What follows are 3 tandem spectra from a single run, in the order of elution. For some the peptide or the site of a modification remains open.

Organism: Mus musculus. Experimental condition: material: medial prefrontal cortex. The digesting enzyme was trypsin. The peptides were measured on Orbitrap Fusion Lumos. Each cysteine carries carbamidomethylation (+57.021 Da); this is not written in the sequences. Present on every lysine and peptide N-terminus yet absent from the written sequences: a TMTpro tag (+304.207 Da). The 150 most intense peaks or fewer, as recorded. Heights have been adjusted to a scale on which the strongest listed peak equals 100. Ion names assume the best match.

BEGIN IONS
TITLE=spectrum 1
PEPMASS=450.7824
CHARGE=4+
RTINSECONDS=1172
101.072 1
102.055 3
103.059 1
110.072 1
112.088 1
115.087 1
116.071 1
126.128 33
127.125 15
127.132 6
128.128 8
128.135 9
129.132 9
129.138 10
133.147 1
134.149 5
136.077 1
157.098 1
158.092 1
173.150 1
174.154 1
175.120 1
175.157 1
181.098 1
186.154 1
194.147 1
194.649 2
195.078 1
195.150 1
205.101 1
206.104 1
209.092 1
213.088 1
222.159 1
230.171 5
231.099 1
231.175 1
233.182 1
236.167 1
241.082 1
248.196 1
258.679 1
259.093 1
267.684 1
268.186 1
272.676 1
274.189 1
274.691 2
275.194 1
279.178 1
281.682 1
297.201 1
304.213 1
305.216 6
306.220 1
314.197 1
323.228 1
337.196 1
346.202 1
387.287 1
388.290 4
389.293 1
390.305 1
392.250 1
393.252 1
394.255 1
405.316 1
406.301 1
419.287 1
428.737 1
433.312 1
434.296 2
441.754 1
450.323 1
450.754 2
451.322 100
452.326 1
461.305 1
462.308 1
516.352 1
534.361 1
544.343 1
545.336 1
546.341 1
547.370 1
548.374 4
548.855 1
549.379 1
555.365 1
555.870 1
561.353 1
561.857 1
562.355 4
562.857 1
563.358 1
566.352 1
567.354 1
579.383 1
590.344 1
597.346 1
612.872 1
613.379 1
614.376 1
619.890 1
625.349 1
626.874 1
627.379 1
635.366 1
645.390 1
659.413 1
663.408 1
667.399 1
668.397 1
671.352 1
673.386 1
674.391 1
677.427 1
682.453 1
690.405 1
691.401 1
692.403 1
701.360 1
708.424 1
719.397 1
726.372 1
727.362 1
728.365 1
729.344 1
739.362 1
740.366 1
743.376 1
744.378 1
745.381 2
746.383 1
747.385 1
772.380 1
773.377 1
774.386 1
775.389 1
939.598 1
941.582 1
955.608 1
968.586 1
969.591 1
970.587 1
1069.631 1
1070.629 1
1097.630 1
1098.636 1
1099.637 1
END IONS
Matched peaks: -
Plausible peptides: not identified

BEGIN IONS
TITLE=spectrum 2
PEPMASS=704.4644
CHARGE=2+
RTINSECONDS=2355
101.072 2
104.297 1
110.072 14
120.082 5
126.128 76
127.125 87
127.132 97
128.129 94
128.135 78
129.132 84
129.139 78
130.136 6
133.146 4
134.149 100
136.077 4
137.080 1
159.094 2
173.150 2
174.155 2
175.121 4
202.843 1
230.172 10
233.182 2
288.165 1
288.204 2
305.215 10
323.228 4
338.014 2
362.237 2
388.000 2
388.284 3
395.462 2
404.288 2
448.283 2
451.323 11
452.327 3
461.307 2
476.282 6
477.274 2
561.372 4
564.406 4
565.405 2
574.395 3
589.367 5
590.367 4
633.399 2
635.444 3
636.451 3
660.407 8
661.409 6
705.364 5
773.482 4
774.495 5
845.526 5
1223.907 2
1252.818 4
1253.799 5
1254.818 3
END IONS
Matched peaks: 126.13 is reporter | 127.13 is reporter | 127.13 is reporter | 128.13 is reporter | 128.14 is reporter | 129.13 is reporter | 129.14 is reporter | 130.14 is reporter | 133.15 is reporter | 134.15 is reporter | 305.22 is intact tag | 362.24 is b(1) | 448.28 is a(2) | 451.32 is y(1) | 452.33 is y(1) isotope | 476.28 is b(2) | 561.37 is a(3) | 564.41 is y(2) | 565.41 is y(2) isotope | 589.37 is b(3) | 635.44 is y(3) | 660.41 is b(4) | 661.41 is b(4) isotope | 773.48 is b(5)
Plausible peptides:
1. GNIALAIK (fairly confident)
Theoretical neutral mass: 1406.9106 Da
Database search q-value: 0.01
Order not shown by the fragments: none

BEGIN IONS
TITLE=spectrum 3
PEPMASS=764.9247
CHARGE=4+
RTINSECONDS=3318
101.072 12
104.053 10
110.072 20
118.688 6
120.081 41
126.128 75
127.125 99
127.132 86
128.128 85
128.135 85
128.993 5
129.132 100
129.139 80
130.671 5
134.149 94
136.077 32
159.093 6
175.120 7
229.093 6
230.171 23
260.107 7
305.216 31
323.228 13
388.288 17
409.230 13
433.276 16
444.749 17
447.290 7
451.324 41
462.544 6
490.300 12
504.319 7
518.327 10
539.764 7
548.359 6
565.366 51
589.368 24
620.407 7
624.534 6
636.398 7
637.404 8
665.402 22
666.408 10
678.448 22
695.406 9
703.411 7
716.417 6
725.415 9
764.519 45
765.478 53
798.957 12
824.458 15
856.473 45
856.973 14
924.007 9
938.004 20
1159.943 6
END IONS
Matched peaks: -
Plausible peptides: no reliable match